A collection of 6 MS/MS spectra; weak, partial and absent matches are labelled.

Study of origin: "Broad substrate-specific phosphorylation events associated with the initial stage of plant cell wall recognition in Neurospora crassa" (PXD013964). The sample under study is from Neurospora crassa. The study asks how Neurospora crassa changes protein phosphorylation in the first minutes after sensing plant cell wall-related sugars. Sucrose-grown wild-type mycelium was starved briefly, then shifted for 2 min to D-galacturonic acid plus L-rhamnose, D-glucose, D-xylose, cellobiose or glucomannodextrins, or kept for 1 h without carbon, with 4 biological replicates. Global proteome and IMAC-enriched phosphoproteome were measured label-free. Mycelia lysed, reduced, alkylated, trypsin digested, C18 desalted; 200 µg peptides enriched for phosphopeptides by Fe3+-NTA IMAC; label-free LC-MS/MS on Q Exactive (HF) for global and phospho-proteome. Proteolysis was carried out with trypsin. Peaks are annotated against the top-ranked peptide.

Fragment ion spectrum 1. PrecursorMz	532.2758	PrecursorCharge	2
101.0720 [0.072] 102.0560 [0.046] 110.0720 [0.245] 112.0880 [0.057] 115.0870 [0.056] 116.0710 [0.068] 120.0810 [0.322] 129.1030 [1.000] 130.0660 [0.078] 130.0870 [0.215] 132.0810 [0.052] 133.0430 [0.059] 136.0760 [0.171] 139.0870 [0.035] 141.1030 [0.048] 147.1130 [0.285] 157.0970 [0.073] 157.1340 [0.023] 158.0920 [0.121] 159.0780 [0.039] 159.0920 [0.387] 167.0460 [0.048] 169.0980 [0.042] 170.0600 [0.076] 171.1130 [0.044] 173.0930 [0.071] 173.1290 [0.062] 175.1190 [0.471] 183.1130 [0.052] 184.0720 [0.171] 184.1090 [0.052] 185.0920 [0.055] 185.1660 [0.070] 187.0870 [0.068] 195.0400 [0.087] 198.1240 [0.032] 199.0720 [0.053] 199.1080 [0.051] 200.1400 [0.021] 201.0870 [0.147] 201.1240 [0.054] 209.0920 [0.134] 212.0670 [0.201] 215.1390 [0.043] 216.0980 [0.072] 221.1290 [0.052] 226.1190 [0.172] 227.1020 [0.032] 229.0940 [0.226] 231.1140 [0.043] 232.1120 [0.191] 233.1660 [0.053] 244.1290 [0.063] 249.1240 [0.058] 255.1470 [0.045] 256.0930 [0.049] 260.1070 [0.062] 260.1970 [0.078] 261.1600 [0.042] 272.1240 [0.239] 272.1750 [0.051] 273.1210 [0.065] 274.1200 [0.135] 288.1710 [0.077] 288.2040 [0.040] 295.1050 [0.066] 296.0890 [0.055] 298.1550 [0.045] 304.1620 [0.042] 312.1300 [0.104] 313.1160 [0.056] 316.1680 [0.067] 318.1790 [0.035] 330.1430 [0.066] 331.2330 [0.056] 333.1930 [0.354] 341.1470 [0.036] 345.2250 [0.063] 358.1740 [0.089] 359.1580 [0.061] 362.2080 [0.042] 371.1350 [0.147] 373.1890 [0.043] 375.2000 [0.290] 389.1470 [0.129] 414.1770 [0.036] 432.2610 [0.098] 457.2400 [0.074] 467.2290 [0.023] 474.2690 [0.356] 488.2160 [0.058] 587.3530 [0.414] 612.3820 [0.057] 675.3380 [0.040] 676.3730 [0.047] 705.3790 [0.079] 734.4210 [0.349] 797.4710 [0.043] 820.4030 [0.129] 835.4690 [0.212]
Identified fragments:
m/z 175.1190: y1
m/z 318.1790: y2
m/z 375.2000: y3
m/z 474.2690: y4
m/z 587.3530: y5
m/z 734.4210: y6
m/z 835.4690: y7
m/z 229.0940: b2
m/z 330.1430: b3
m/z 158.0920: y1-NH3
m/z 358.1740: y3-NH3
m/z 457.2400: y4-NH3
m/z 212.0670: b2-NH3
m/z 312.1300: b3-H2O
m/z 313.1160: b3-NH3
m/z 362.2080: TFL internal
m/z 112.0880: imm. R-NH3
m/z 120.0810: imm. F
First choice: NNTFLVGE(me)R - 85%; else another sequence or form - 15%
Molecular formula: C46H74N14O15 | Mass error: -8.2 ppm | Taxon: Neurospora crassa | Residues the ladder does not order: none

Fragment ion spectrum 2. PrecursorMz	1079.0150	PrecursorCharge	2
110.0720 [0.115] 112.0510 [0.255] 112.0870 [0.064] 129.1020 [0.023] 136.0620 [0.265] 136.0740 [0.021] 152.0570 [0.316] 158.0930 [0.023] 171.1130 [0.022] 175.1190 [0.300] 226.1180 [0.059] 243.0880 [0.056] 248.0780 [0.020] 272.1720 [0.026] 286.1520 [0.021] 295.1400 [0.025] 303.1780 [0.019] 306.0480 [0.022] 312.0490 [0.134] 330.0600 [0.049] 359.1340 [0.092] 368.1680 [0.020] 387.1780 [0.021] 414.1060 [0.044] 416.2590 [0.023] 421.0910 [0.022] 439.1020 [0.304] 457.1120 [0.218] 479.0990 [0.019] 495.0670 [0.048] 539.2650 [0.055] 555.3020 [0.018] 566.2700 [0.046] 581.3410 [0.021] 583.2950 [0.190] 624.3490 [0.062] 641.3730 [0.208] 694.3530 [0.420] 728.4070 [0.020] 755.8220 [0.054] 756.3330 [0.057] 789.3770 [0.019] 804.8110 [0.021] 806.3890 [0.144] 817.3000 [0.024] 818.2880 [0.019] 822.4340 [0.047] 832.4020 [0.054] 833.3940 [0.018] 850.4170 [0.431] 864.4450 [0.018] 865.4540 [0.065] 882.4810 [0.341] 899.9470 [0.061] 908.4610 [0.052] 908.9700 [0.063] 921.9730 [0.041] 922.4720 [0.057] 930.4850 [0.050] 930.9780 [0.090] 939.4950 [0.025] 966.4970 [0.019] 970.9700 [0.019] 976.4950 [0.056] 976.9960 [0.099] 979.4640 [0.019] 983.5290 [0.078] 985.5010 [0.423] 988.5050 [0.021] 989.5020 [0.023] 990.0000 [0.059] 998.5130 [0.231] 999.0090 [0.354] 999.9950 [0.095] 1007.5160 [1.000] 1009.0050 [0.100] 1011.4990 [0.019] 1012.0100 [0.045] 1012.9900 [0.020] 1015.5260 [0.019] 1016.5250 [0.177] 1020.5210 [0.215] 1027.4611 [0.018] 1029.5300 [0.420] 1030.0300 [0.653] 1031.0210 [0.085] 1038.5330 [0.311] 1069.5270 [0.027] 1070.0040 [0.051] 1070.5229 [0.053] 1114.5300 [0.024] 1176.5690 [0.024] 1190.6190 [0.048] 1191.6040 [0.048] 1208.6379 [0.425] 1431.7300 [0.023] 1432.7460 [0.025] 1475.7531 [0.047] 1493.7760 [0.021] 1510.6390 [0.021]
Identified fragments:
m/z 175.1190: y1
m/z 303.1780: y2
m/z 416.2590: y3
m/z 641.3730: y6
m/z 728.4070: y7
m/z 882.4810: y9
m/z 983.5290: y10
m/z 1208.6379: y12
m/z 979.4640: y18^2
m/z 583.2950: b5
m/z 158.0930: y1-NH3
m/z 286.1520: y2-NH3
m/z 624.3490: y6-NH3
m/z 865.4540: y9-NH3
m/z 966.4970: y10-NH3
m/z 1190.6190: y12-H2O
m/z 1191.6040: y12-NH3
m/z 1475.7531: y15-H3PO4
m/z 930.4850: y18-H3PO4^2
m/z 295.1400: b3-H2O
m/z 566.2700: b5-NH3
m/z 850.4170: b8-H3PO4
m/z 1176.5690: b11-H3PO4
m/z 171.1130: a2
m/z 555.3020: a5
m/z 1029.5300: prec-H3PO4^2
m/z 1070.0040: prec-NH3^2
m/z 226.1180: PGA internal
m/z 112.0870: imm. R-NH3
m/z 1030.0300: prec-H3PO4^2+i
First choice: TPNNRPTS(ph)PQTPGSPGALQR isolated at M+1 - 98%
Molecular formula: C86H143N30O33P | Taxon: Neurospora crassa | Residues the ladder does not order: T1-P2, N3-R5, P6-S8, P9-Q10, P12-G13, P15-A17

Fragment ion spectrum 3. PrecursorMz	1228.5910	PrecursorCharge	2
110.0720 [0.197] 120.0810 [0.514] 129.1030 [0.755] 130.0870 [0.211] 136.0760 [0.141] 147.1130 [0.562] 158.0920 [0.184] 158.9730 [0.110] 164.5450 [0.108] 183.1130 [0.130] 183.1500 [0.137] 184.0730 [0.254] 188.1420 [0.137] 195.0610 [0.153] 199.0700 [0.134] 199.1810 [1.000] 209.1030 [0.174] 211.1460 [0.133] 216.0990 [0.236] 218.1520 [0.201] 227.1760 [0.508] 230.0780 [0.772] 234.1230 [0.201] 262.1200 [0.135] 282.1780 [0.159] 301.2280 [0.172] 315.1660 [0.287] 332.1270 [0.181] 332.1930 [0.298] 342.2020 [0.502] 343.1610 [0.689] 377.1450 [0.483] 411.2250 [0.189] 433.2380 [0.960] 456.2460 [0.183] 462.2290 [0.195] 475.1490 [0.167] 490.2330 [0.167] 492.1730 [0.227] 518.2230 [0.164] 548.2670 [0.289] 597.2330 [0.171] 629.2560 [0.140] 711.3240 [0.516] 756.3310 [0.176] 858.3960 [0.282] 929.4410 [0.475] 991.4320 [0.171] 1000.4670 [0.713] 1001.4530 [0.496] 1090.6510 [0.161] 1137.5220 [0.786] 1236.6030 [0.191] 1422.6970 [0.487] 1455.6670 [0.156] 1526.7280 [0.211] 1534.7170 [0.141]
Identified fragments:
m/z 147.1130: y1
m/z 218.1520: y2
m/z 332.1930: y3
m/z 433.2380: y4
m/z 548.2670: y5
m/z 711.3240: y6
m/z 858.3960: y7
m/z 929.4410: y8
m/z 1000.4670: y9
m/z 1137.5220: y10
m/z 1236.6030: y11
m/z 1422.6970: y13
m/z 227.1760: b2
m/z 342.2020: b3
m/z 456.2460: b4
m/z 1526.7280: b14
m/z 129.1030: y1-H2O
m/z 130.0870: y1-NH3
m/z 315.1660: y3-NH3
m/z 1534.7170: y14-NH3
m/z 199.1810: a2
m/z 209.1030: HA internal
m/z 216.0990: TN internal
m/z 230.0780: DN internal
m/z 234.1230: NF-CO internal
m/z 262.1200: NF internal
m/z 343.1610: LDN internal
m/z 377.1450: DNF internal
m/z 490.2330: LDNF internal
m/z 492.1730: DNFD internal
m/z 110.0720: imm. H
m/z 120.0810: imm. F
m/z 136.0760: imm. Y
First choice: ILDNFDSVESVVHAAFYDTNAK isolated at M+1 - 99%
Molecular formula: C110H163N27O37 | Taxon: Neurospora crassa | Residues the ladder does not order: F5-E9, S10-V11

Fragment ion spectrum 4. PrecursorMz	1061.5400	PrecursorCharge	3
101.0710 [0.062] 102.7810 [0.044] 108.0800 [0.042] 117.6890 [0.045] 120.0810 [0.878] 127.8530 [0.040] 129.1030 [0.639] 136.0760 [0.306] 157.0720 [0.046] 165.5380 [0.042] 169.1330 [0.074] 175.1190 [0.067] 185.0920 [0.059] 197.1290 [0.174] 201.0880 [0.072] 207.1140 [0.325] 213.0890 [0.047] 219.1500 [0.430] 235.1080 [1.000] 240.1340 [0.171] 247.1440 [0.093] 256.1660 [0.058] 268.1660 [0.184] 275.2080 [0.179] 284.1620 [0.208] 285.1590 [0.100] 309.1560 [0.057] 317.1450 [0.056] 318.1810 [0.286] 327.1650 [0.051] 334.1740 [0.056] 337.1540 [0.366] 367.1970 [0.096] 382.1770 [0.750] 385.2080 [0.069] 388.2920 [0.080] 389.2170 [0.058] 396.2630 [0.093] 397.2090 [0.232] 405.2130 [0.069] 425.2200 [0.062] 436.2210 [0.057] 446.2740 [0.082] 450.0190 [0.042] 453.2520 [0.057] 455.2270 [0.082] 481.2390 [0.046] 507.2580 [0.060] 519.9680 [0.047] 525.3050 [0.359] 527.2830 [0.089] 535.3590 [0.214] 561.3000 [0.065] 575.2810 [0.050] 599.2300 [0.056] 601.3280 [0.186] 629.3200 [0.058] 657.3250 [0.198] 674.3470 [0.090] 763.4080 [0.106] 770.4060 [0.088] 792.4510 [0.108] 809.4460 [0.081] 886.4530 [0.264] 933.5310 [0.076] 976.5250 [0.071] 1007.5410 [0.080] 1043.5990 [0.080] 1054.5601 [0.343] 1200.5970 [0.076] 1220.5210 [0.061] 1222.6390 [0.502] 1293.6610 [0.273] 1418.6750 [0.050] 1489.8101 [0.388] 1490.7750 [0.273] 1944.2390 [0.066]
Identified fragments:
m/z 275.2080: y2
m/z 446.2740: y4
m/z 561.3000: y5
m/z 886.4530: y8
m/z 1054.5601: y10
m/z 1222.6390: y12
m/z 1293.6610: y13
m/z 1489.8101: y15
m/z 809.4460: y16^2
m/z 1007.5410: y20^2
m/z 235.1080: b2
m/z 382.1770: b3
m/z 481.2390: b4
m/z 129.1030: y1-H2O
m/z 207.1140: a2
m/z 453.2520: a4
m/z 169.1330: PV-CO internal
m/z 197.1290: PV internal
m/z 201.0880: EA internal
m/z 219.1500: FV-CO internal
m/z 240.1340: APA internal
m/z 247.1440: FV internal
m/z 268.1660: PVA internal
m/z 318.1810: AFV internal
m/z 389.2170: AFVA internal
m/z 396.2630: KPVA internal
m/z 397.2090: AEPV internal
m/z 525.3050: PVAEK internal
m/z 120.0810: imm. F
m/z 136.0760: imm. Y
First choice: YAFVATEGEAEPVAEKPVAPAPAPVEDGNKK isolated at M+1 - 90%
Molecular formula: C143H221N35O47 | Taxon: Neurospora crassa | Residues the ladder does not order: Y1-A2, A5-E11, P12-E15, P17-V18, P20-A21, P22-A23, P24-E26, G28-N29

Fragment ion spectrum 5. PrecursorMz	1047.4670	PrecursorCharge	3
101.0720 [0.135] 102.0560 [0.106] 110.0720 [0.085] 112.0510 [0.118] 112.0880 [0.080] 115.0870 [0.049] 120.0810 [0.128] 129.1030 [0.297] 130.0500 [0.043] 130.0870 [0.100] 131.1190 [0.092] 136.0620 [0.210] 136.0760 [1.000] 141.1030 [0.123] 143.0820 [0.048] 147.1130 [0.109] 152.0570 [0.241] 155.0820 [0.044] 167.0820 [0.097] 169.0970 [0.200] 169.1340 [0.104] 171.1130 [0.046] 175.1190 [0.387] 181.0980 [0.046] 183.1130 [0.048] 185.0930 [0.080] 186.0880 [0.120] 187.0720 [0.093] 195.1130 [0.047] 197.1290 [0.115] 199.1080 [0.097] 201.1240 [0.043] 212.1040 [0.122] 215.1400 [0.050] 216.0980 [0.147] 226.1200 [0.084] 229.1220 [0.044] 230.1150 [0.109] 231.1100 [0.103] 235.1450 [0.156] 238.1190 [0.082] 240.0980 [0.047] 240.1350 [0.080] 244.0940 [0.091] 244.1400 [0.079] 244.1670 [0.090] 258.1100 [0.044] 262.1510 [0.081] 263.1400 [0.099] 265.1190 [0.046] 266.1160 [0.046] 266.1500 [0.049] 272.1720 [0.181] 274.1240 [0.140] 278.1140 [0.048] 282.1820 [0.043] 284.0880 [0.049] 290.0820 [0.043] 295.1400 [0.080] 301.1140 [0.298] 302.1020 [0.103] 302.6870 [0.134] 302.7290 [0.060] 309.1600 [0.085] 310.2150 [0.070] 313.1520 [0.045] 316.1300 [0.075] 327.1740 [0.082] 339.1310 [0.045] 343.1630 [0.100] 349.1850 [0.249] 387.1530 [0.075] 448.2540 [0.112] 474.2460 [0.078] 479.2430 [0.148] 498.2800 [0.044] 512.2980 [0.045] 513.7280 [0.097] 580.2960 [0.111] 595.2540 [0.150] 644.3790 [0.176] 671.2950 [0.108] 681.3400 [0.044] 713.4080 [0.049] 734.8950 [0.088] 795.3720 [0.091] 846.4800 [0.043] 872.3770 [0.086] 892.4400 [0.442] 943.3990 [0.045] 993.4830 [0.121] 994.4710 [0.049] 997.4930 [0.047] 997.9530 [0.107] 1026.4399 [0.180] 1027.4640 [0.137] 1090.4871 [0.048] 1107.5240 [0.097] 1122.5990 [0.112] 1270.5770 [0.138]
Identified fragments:
m/z 147.1130: y1
m/z 479.2430: y5
m/z 580.2960: y6
m/z 681.3400: y7
m/z 795.3720: y8
m/z 892.4400: y9
m/z 993.4830: y10
m/z 1107.5240: y11
m/z 1270.5770: y12
m/z 244.1400: b2
m/z 671.2950: b5
m/z 872.3770: b7
m/z 943.3990: b8
m/z 129.1030: y1-H2O
m/z 130.0870: y1-NH3
m/z 1090.4871: y11-NH3
m/z 327.1740: b3-H3PO4
m/z 474.2460: b4-H3PO4
m/z 1026.4399: b9-H2O
m/z 513.7280: b9-H2O^2
m/z 595.2540: b10-H2O^2
m/z 295.1400: NTP-H2O internal
m/z 313.1520: NTP internal
m/z 102.0560: imm. E
m/z 112.0880: imm. R-NH3
m/z 120.0810: imm. F
m/z 136.0760: imm. Y
First choice: RST(ph)FVSNATYVDGEYVYNTPNTTGSSTK isolated at M+1 - 60%; else RS(ph)TFVSNATYVDGEYVYNTPNTTGSSTK isolated at M+1 - 30%; else RSTFVS(ph)NATYVDGEYVYNTPNTTGSSTK isolated at M+1 - 10%
Taxon: Neurospora crassa

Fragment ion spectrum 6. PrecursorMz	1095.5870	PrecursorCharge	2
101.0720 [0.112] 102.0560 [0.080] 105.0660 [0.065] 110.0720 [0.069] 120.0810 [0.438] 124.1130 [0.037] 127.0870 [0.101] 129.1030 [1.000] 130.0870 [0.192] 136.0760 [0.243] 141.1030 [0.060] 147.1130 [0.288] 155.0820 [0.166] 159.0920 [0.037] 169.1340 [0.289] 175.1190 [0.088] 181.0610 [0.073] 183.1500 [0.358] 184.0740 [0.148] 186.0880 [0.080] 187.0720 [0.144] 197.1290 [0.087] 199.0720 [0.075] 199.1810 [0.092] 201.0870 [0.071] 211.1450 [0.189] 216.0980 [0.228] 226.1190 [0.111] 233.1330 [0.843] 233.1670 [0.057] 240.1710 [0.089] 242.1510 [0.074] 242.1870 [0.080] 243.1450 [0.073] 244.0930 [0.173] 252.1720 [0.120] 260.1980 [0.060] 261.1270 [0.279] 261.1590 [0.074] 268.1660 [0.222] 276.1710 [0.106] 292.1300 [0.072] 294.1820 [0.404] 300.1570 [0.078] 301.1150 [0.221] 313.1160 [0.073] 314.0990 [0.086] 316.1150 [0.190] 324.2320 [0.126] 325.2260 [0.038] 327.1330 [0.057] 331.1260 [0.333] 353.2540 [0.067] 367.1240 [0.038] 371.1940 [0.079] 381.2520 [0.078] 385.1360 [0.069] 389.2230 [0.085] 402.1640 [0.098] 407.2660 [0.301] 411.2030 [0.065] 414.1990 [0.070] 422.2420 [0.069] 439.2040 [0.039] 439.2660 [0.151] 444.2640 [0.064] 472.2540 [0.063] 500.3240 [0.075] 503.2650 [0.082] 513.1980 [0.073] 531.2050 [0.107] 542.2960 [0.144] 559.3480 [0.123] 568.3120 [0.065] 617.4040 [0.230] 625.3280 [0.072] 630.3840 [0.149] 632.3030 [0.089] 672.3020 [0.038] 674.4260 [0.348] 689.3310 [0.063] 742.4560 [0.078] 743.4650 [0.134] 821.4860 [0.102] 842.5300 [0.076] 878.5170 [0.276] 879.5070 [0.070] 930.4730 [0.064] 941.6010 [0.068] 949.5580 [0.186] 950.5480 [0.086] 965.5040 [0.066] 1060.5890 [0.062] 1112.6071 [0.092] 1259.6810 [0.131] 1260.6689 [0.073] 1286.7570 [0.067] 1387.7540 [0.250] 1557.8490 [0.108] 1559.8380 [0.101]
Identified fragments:
m/z 147.1130: y1
m/z 294.1820: y2
m/z 407.2660: y3
m/z 617.4040: y5
m/z 674.4260: y6
m/z 821.4860: y7
m/z 878.5170: y8
m/z 949.5580: y9
m/z 1112.6071: y10
m/z 1259.6810: y11
m/z 1387.7540: y13
m/z 1557.8490: y15
m/z 261.1270: b2
m/z 389.2230: b3
m/z 503.2650: b4
m/z 632.3030: b5
m/z 689.3310: b6
m/z 930.4730: b9
m/z 129.1030: y1-H2O
m/z 130.0870: y1-NH3
m/z 276.1710: y2-H2O
m/z 197.1290: b2-CH4SO
m/z 325.2260: b3-CH4SO
m/z 439.2660: b4-CH4SO
m/z 568.3120: b5-CH4SO
m/z 625.3280: b6-CH4SO
m/z 672.3020: b6-NH3
m/z 233.1330: a2
m/z 242.1510: IGA internal
m/z 268.1660: GPI internal
m/z 292.1300: YAG internal
m/z 300.1570: EGI internal
m/z 301.1150: NEG internal
m/z 381.2520: GPIL internal
m/z 414.1990: NEGI internal
m/z 102.0560: imm. E
m/z 120.0810: imm. F
m/z 136.0760: imm. Y
First choice: M(ox)LKNEGIGAFYAGFGPILFK isolated at M+1 - 99%
Molecular formula: C105H157N23O26S | Taxon: Neurospora crassa | Residues the ladder does not order: M1-L2, G8-A9, P16-I17